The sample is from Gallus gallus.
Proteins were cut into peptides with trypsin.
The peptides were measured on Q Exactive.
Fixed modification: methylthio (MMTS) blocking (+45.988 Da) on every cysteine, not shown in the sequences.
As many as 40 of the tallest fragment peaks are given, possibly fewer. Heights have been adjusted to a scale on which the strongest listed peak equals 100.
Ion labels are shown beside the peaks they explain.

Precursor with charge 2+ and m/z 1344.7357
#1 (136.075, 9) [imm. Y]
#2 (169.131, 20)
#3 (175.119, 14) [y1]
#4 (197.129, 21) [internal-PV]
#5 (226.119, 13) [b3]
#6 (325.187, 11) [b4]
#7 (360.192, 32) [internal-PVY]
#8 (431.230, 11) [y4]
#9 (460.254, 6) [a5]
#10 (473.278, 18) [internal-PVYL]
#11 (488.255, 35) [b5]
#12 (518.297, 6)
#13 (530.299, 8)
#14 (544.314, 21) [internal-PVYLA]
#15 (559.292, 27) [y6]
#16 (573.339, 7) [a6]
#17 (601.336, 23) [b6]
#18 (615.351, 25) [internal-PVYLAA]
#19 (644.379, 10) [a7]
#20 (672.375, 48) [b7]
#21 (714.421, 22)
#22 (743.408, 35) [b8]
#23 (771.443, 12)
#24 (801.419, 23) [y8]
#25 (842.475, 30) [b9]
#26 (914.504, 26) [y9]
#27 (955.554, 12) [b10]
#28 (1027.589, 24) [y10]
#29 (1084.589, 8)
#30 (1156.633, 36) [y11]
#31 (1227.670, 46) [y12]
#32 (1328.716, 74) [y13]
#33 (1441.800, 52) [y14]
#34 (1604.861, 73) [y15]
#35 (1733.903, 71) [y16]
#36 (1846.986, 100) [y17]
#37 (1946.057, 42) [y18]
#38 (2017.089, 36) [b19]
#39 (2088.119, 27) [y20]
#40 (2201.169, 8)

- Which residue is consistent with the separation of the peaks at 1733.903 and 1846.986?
  The gap equals 113.083 and corresponds to leucine or isoleucine (L/I), which has a residue mass of 113.084.

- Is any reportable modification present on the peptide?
  No, there is none to report.

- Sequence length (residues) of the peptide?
  The peptide is 26 residues long.

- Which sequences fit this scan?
  GAPVYLAAVLEYLTAEILELAGNAAR, almost certain, 99%

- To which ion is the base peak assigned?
  The identity of the m/z 1846.986 peak is y17: the last 17 residues (LEYLTAEILELAGNAAR), charge 1+.